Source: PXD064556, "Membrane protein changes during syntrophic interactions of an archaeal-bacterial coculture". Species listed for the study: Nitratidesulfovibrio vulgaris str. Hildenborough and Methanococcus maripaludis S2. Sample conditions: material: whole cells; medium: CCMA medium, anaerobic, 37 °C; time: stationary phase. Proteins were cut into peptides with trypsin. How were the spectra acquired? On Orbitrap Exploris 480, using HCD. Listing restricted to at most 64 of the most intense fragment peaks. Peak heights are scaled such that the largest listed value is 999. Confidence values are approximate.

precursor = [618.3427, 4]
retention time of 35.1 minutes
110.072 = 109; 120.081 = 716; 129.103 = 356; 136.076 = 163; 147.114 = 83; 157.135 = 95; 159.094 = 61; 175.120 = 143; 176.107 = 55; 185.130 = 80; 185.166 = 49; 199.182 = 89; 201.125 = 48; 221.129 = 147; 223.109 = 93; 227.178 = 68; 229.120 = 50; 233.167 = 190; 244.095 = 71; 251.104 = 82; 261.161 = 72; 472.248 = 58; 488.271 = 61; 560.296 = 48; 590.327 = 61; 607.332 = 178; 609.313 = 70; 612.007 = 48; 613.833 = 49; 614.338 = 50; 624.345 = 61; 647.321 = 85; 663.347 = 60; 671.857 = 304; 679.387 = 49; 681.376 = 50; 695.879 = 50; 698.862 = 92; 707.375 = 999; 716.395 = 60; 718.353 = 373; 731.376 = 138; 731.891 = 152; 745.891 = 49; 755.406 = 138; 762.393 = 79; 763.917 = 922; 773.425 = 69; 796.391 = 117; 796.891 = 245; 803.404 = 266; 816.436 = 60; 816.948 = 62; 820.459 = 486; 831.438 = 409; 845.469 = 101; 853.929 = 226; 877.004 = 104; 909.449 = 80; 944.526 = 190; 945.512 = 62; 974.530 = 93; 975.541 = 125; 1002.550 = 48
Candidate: KQQDFAILLAENLNHQIYRR, 90%
Mods: none | Molecular formula: C110H176N34O31 | Monoisotopic mass: 2469.3241 Da | Mass error: +7.1 ppm | Share of listed intensity explained: 60% | Cleavages seen: 8 of 19 | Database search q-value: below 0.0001 | Source protein: histidine kinase (DVU_3221, Q725H5) | Residues: 39-58 | Precursor neutral mass: 2469.342 Da | Stretches of unproven order: K1-F5, N12-R19
Fragment assignments:
| m/z | ion |
|---|---|
| 110.072 | imm. H |
| 120.081 | imm. F |
| 136.076 | imm. Y |
| 157.135 | int(AI-CO) |
| 175.120 | y1 |
| 185.130 | int(AI) |
| 199.182 | int(IL-CO) |
| 227.178 | int(IL) |
| 244.095 | int(QD) |
| 607.332 | y9^2 |
| 613.833 | prec-H2O^4 |
| 647.321 | b5 |
| 663.347 | y10-NH3^2 |
| 671.857 | y10^2 |
| 698.862 | y11-NH3^2 |
| 707.375 | y11^2 |
| 718.353 | b6 |
| 755.406 | y12-NH3^2 |
| 763.917 | y12^2 |
| 820.459 | y13^2 |
| 831.438 | b7 |
| 877.004 | y14^2 |
| 944.526 | b8 |